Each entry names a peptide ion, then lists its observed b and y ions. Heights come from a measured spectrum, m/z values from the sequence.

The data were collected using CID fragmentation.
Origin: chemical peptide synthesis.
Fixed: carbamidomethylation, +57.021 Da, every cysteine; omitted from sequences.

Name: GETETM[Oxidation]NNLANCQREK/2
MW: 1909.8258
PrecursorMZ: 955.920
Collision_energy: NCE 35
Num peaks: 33
288.119 1 b3
417.162 5 b4
432.257 11 y3
509.759 1 y8^2+
518.209 5 b5
560.315 11 y4
623.802 5 y10^2+
665.245 9 b6
697.319 10 y11^2+
720.346 37 y5
747.843 39 y12^2+
779.288 6 b7
812.364 19 y13^2+
818.346 6 b14^2+
834.389 87 y6
862.888 97 y14^2+
882.867 15 b15^2+
893.331 11 b8
905.426 100 y7
927.409 4 y15^2+
1006.415 5 b9
1018.510 35 y8
1077.452 10 b10
1132.553 29 y9
1191.495 7 b11
1246.596 29 y10
1351.525 4 b12
1393.631 10 y11
1479.584 2 b13
1494.679 4 y12
1623.721 2 y13
1635.685 3 b14
1764.728 4 b15

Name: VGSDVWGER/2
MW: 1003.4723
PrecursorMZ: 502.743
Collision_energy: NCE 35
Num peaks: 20
157.097 5 b2
175.119 4 y1
244.129 5 b3
274.135 1 y4^2+
304.162 3 y2
323.669 1 y5^2+
359.156 19 b4
361.183 38 y3
381.182 1 y6^2+
424.698 9 y7^2+
453.209 3 y8^2+
458.225 27 b5
547.262 100 y4
644.304 15 b6
646.331 24 y5
701.325 1 b7
761.358 12 y6
830.368 4 b8
848.390 28 y7
905.411 23 y8

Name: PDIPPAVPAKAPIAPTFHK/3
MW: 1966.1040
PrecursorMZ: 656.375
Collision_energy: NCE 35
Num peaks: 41
213.087 10 b2
216.124 1 y3^2+
284.172 2 y2
315.174 1 y5^2+
326.171 12 b3
350.692 1 y6^2+
407.235 3 y7^2+
423.224 3 b4
431.240 1 y3
455.761 6 y8^2+
491.279 6 y9^2+
520.277 4 b5
529.306 9 b11^2+
532.288 1 y4
577.832 10 b12^2+
591.314 5 b6
629.341 8 y5
634.374 7 b13^2+
639.372 20 y12^2+
669.893 1 b14^2+
690.382 7 b7
700.378 4 y6
718.419 1 b15^2+
724.425 2 y14^2+
768.943 1 b16^2+
772.951 19 y15^2+
787.435 3 b8
813.462 13 y7
821.477 100 y16^2+
842.477 5 b17^2+
858.472 2 b9
878.019 18 y17^2+
910.515 12 y8
935.533 4 y18^2+
981.552 3 y9
986.567 1 b10
1057.604 3 b11
1109.647 1 y10
1154.657 1 b12
1277.736 1 y12
1544.895 1 y15

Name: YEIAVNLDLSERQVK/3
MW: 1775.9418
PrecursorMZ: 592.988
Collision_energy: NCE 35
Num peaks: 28
246.181 1 y2
293.113 15 b2
330.195 1 y5^2+
374.240 1 y3
406.197 3 b3
430.253 1 y7^2+
477.234 1 b4
487.767 1 y8^2+
530.341 1 y4
544.309 1 y9^2+
576.303 1 b5
601.330 3 y10^2+
650.865 10 y11^2+
659.383 1 y5
686.383 32 y12^2+
690.346 1 b6
702.362 1 b12^2+
742.925 100 y13^2+
746.416 1 y6
766.391 1 b13^2+
803.430 1 b7
807.446 7 y14^2+
815.925 1 b14^2+
859.500 1 y7
918.457 1 b8
974.527 1 y8
1087.611 1 y9
1247.615 1 b11

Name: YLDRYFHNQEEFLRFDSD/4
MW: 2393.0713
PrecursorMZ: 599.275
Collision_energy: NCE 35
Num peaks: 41
221.077 7 y2
277.155 2 b2
320.140 1 y5^2+
332.496 1 b7^3+
336.104 1 y3
356.177 1 b5^2+
370.510 1 b8^3+
376.682 3 y6^2+
392.182 1 b3
413.196 1 b9^3+
483.172 10 y4
512.895 4 y12^3+
514.738 3 y8^2+
561.918 4 y13^3+
579.259 2 y9^2+
585.942 7 b13^3+
616.273 1 y14^3+
619.291 10 b9^2+
643.288 1 y10^2+
668.306 2 y15^3+
683.812 21 b10^2+
686.999 1 b15^3+
700.310 1 y11^2+
706.649 1 y16^3+
744.343 3 y17^3+
748.334 98 b11^2+
752.357 18 y6
768.839 4 y12^2+
821.868 100 b12^2+
842.374 1 y13^2+
858.414 1 b6
878.410 3 b13^2+
899.426 12 y7
956.460 1 b14^2+
995.473 1 b7
1028.468 1 y8
1059.469 1 y16^2+
1087.508 1 b16^2+
1109.516 1 b8
1157.511 1 y9
1237.575 1 b9

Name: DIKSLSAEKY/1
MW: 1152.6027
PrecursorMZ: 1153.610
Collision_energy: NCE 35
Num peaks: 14
357.213 1 b3
439.219 1 y3
444.245 2 b4
510.256 1 y4
557.329 7 b5
597.288 11 y5
644.361 8 b6
710.372 8 y6
715.398 15 b7
797.404 25 y7
844.441 39 b8
925.499 14 y8
972.536 100 b9
1038.583 46 y9

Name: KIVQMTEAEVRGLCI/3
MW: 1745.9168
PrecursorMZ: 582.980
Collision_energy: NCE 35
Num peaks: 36
171.131 1 b3^2+
235.160 1 b4^2+
242.186 1 b2
292.133 20 y2
341.255 1 b3
351.204 1 b6^2+
359.207 1 y6^2+
405.217 1 y3
415.726 1 b7^2+
423.729 1 y7^2+
451.244 2 b8^2+
459.247 2 y8^2+
462.238 5 y4
469.313 1 b4
515.766 4 b9^2+
523.769 1 y9^2+
565.300 10 b10^2+
574.292 7 y10^2+
600.354 1 b5
618.339 3 y5
639.813 1 y11^2+
643.350 16 b11^2+
671.861 3 b12^2+
701.401 1 b6
703.842 1 y12^2+
717.408 3 y6
728.403 100 b13^2+
753.376 3 y13^2+
808.418 71 b14^2+
809.918 17 y14^2+
830.444 1 b7
846.450 1 y7
901.481 1 b8
917.487 1 y8
1030.524 1 b9
1046.530 1 y9

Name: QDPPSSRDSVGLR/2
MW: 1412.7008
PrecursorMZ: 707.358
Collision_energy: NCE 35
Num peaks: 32
244.093 1 b2
288.203 1 y2
323.680 1 y6^2+
341.146 1 b3
345.224 1 y3
384.685 1 b7^2+
438.198 1 b4
442.199 1 b8^2+
444.293 1 y4
445.246 1 y8^2+
488.762 1 y9^2+
525.230 1 b5
531.325 1 y5
535.249 1 b10^2+
537.289 1 y10^2+
585.815 100 y11^2+
612.262 1 b6
620.302 1 b12^2+
643.328 3 y12^2+
646.352 1 y6
768.363 1 b7
802.453 1 y7
883.390 1 b8
889.485 1 y8
970.422 1 b9
976.517 1 y9
1069.491 1 b10
1073.570 1 y10
1126.512 1 b11
1170.623 1 y11
1239.596 1 b12
1285.650 1 y12

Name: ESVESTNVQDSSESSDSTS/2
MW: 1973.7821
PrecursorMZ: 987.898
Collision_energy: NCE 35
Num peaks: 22
445.193 5 b4
496.189 4 y5
532.225 4 b5
583.221 17 y6
633.273 3 b6
712.263 8 y7
799.295 39 y8
846.384 63 b8
886.327 28 y9
1001.354 15 y10
1089.469 17 b10
1129.413 100 y11
1176.501 18 b11
1228.481 9 y12
1263.534 3 b12
1342.524 23 y13
1392.576 42 b13
1443.572 6 y14
1479.608 21 b14
1530.604 17 y15
1659.646 8 y16
1681.667 3 b16

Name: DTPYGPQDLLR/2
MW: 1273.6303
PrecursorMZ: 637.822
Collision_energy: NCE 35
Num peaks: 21
217.082 1 b2
288.203 1 y2
314.135 1 b3
322.690 1 y5^2+
371.216 1 y6^2+
401.287 1 y3
477.198 2 b4
481.259 1 y8^2+
516.314 2 y4
529.785 100 y9^2+
534.219 2 b5
580.309 2 y10^2+
644.373 1 y5
741.425 5 y6
759.331 1 b7
798.447 8 y7
874.358 1 b8
961.510 1 y8
987.442 1 b9
1058.563 4 y9
1100.526 1 b10

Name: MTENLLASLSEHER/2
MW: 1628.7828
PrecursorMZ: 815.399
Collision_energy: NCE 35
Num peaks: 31
233.095 1 b2
304.162 6 y2
362.138 2 b3
429.209 4 y7^2+
441.220 20 y3
464.728 2 y8^2+
476.181 5 b4
521.270 1 y9^2+
570.263 18 y4
589.265 16 b5
634.833 12 y11^2+
657.295 64 y5
699.355 14 y12^2+
702.349 18 b6
728.343 6 b13^2+
749.878 9 y13^2+
770.379 26 y6
773.386 19 b7
857.411 84 y7
860.418 5 b8
928.448 100 y8
973.502 5 b9
1041.532 68 y9
1060.534 2 b10
1154.616 14 y10
1189.577 2 b11
1268.659 6 y11
1326.636 6 b12
1397.702 2 y12
1455.678 9 b13
1498.750 1 y13

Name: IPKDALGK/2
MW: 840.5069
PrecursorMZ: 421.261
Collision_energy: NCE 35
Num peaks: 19
147.113 1 y1
194.631 1 y4^2+
204.134 2 y2
211.144 4 b2
252.145 1 y5^2+
263.155 1 b5^2+
316.192 16 y6^2+
317.218 1 y3
339.239 1 b3
348.208 1 b7^2+
364.719 100 y7^2+
388.255 5 y4
454.266 3 b4
503.282 7 y5
525.303 1 b5
631.377 16 y6
638.387 3 b6
695.409 2 b7
728.430 28 y7